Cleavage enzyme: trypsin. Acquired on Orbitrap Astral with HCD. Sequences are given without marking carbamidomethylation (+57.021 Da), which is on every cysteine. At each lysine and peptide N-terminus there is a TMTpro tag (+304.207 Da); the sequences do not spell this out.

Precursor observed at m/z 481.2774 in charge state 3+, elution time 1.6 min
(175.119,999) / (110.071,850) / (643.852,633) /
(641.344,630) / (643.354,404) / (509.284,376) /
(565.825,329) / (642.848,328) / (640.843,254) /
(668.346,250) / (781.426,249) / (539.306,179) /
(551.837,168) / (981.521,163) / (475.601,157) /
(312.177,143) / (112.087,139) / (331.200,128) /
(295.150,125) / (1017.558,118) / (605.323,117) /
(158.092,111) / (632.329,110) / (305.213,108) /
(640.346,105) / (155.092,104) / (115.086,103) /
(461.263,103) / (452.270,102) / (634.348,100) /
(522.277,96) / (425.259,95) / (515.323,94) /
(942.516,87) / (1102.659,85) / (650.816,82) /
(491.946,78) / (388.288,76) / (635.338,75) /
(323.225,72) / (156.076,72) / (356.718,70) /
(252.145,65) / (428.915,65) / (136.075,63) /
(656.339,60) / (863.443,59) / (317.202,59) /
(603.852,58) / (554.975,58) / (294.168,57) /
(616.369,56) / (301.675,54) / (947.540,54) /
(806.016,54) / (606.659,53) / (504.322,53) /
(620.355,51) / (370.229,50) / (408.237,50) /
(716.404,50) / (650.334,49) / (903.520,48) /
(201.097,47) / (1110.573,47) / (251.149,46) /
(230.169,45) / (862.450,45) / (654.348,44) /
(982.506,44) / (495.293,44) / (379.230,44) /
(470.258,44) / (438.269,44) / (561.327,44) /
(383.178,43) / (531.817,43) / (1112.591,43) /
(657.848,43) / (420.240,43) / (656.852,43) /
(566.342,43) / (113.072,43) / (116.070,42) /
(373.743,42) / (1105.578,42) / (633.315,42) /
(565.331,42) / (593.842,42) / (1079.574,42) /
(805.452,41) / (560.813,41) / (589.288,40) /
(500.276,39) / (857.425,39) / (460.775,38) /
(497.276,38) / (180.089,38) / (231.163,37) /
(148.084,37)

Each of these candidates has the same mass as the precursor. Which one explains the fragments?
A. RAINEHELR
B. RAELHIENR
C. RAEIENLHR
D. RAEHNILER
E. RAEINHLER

Answer: C
The counts of b and y ions that match are 5 for A, 7 for B, 15 for C, 6 for D and 7 for E.

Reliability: almost certain
Peak identities:
* 110.07 = immonium H
* 112.09 = immonium R-NH3
* 158.09 = y1-NH3
* 175.12 = y1
* 231.16 = b1²⁺
* 251.15 = int(LH)
* 294.17 = y2-H2O
* 295.15 = y2-NH3
* 305.21 = whole tag
* 312.18 = y2
* 331.20 = b3²⁺
* 379.23 = b4-NH3²⁺
* 408.24 = y3-NH3
* 425.26 = y3
* 452.27 = b5²⁺
* 470.26 = int(IENL)
* 475.60 = parent-NH3³⁺
* 500.28 = b6-H2O²⁺
* 509.28 = b6²⁺
* 515.32 = b2-NH3
* 522.28 = y4-NH3
* 539.31 = y4
* 565.83 = b7²⁺
* 634.35 = b8²⁺
* 650.33 = y5-H2O
* 668.35 = y5
* 781.43 = y6
* 903.52 = b5
* 981.52 = y8
* 1017.56 = b6